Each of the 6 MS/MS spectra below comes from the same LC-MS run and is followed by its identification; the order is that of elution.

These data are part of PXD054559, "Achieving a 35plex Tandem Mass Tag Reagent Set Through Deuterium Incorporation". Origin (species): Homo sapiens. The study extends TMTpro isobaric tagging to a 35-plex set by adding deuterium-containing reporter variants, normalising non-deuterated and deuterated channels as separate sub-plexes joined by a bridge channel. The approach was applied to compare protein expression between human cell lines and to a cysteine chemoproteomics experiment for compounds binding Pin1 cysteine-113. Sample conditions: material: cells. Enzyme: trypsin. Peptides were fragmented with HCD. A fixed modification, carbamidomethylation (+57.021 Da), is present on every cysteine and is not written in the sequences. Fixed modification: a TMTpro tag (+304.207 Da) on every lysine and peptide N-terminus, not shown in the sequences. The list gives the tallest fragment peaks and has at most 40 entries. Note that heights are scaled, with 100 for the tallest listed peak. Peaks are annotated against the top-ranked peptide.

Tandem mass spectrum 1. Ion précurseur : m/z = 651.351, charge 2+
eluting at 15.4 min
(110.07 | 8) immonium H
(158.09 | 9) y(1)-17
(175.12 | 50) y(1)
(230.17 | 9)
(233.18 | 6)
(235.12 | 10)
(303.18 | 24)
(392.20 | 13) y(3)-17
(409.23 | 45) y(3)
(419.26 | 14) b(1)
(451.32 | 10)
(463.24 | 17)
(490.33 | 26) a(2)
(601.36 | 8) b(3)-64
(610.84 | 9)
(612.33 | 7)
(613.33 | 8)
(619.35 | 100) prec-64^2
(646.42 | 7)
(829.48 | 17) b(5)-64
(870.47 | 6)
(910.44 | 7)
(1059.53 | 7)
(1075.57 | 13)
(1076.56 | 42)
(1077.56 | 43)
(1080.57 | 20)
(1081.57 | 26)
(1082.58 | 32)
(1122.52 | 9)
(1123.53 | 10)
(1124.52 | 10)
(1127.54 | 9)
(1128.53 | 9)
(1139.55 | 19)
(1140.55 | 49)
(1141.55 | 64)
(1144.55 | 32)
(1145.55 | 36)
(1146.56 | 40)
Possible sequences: {"NVM[+15.9949]VEPHR": "90%"}
Elemental formula: C49[13C]7H93N15[15N]2O16S
Bond coverage: 3 of 7
Observed mass: 1300.687 Da

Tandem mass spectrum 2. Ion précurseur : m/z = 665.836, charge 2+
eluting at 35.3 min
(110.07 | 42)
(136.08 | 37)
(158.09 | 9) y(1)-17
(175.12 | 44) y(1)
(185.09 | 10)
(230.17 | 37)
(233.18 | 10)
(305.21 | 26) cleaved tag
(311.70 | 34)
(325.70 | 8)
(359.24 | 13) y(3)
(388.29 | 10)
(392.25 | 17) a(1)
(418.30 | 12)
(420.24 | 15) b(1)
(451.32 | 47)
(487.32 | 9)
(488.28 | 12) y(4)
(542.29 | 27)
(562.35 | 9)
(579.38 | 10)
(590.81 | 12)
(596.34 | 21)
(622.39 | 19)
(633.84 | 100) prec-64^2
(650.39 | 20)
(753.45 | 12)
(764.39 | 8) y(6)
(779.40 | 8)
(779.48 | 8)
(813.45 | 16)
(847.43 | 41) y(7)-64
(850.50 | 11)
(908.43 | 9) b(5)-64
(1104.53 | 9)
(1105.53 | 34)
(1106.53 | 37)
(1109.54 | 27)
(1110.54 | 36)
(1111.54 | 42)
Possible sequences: {"DM[+15.9949]FEEALR": "90%"}
Elemental formula: C51[13C]7H92N12[15N]2O19S
Bond coverage: 5 of 7
Observed mass: 1329.657 Da

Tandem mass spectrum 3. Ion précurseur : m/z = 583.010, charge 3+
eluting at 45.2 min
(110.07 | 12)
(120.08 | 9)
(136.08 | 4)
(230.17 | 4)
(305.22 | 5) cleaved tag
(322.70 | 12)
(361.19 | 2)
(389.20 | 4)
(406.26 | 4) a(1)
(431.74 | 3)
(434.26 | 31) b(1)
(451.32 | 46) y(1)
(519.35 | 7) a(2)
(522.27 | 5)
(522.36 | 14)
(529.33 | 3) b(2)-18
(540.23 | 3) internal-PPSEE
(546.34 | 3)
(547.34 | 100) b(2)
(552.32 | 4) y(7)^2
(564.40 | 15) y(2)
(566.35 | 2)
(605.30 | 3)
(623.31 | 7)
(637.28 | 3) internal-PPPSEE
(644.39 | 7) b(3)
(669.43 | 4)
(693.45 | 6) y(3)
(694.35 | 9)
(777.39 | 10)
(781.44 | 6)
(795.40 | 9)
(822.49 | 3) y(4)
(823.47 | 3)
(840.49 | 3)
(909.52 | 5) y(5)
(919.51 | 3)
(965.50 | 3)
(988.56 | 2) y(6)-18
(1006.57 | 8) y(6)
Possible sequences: {"ELPPPSEEIK": "99%"}
Elemental formula: C67[13C]14H133N13[15N]4O24
Bond coverage: 9 of 9
Observed mass: 1746.008 Da

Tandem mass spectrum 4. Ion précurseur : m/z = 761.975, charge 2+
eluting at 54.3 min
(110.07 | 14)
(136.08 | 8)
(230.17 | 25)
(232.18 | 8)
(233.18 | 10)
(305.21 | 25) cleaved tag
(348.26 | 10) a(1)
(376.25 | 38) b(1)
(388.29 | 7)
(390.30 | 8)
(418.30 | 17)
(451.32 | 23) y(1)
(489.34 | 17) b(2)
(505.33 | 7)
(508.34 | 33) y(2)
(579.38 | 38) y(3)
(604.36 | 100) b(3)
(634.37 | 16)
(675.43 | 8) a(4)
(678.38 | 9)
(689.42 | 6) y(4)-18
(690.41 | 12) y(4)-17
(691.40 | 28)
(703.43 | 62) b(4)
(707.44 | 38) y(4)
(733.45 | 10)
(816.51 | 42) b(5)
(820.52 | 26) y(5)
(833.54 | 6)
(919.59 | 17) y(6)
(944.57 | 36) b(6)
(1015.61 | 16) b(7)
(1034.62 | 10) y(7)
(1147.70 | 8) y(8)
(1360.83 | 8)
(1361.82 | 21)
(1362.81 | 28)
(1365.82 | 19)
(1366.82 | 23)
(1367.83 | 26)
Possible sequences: {"ALDVIQAGK": "99%"}
Elemental formula: C56[13C]14H121N13[15N]4O19
Bond coverage: 8 of 8
Observed mass: 1521.935 Da

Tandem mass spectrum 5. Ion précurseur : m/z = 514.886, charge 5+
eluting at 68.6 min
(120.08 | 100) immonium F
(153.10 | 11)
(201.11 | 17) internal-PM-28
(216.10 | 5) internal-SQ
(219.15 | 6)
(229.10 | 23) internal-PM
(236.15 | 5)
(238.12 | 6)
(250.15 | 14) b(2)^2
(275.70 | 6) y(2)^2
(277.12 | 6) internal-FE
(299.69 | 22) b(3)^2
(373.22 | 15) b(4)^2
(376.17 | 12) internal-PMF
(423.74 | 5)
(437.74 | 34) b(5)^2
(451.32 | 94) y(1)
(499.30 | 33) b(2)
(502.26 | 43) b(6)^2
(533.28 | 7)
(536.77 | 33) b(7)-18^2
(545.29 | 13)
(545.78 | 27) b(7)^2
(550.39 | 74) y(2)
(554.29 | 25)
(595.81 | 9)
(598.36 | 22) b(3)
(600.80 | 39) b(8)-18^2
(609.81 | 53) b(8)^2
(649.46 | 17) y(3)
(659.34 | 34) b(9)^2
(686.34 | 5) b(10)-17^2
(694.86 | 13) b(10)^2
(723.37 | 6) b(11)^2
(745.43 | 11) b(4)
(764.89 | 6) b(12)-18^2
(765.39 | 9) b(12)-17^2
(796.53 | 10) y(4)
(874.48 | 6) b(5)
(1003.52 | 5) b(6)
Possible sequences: {"GHVFEESQVAGTPMFVVK": "99%"}
Elemental formula: C105[13C]14H186N24[15N]4O32S
Bond coverage: 14 of 17
Observed mass: 2569.394 Da

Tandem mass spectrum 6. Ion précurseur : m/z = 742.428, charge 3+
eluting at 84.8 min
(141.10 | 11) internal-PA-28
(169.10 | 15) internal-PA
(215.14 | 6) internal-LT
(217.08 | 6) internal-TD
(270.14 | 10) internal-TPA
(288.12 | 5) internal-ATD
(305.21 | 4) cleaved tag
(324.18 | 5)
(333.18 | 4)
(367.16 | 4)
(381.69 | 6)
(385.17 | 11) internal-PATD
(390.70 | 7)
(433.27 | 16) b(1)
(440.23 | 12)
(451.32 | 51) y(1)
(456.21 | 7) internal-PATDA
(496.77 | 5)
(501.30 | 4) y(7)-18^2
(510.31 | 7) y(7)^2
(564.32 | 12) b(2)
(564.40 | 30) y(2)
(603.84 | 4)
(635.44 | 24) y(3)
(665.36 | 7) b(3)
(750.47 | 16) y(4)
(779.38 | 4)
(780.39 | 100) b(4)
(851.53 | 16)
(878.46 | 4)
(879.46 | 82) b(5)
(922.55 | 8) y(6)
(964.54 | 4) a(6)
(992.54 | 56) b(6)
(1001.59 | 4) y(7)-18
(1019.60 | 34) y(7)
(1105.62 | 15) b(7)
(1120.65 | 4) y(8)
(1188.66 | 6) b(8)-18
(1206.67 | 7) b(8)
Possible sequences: {"QMTDVLLTPATDALK": "99%"}
Elemental formula: C86[13C]14H171N19[15N]4O30S
Bond coverage: 13 of 14
Observed mass: 2224.262 Da